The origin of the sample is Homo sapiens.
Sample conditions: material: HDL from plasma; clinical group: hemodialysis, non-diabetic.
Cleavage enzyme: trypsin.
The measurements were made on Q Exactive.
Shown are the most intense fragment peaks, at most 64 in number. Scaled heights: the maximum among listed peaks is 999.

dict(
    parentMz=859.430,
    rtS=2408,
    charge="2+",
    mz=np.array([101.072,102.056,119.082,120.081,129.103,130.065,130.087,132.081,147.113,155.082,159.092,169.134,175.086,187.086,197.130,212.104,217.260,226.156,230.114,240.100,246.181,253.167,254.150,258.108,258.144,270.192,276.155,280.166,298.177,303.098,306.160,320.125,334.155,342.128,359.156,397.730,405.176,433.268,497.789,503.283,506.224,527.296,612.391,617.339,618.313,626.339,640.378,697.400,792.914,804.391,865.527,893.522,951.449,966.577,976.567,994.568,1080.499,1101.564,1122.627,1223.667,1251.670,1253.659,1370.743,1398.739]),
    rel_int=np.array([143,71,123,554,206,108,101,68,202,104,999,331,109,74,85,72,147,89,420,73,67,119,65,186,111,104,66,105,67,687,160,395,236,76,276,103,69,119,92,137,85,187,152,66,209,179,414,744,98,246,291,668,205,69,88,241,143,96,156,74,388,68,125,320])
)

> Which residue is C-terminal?
Aspartate (D)

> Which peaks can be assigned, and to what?
ion	m/z
y(2)+	320.13
b(2)+	270.19
b(4)+	527.30
b(5)+	640.38
b(6)+	697.40
b(7)++	397.73
b(8)+	893.52
b(9)+	994.57
b(9)++	497.79
b(10)+	1122.63
b(11)+	1251.67
b(11)++	626.34
b(12)+	1398.74
b(13)++	792.91
b(2)-NH3+	253.17
b(9)-H2O+	976.57
b(11)-H2O++	617.34
a(8)+	865.53
a(9)+	966.58
a(12)+	1370.74
int. GP	155.08
int. PV-CO	169.13
int. PV	197.13
int. TQ-H2O	212.10
int. TQ	230.11
int. EQ-H2O	240.10
int. GPV	254.15
int. EQ	258.11
int. PVT-H2O	280.17
int. PVT	298.18
int. FW-CO	306.16
int. FW	334.16
int. TQE	359.16
int. QEF	405.18
int. TQEF	506.22
Imm-Q	101.07
Imm-E	102.06
Imm-F	120.08
Imm-W	159.09

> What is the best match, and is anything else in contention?
  LREQLGPVTQEFWD	99%

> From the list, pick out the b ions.
b2, b4, b5, b6, b7, b8, b9, b10, b11, b12 and b13.

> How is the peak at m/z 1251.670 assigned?
The identity of the m/z 1251.670 peak is b(11)+: the first 11 residues (LREQLGPVTQE), charge 1+.

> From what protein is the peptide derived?
Apolipoprotein A-I (APOA1, P02647), residues 84 to 97.

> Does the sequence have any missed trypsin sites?
1, namely after R2.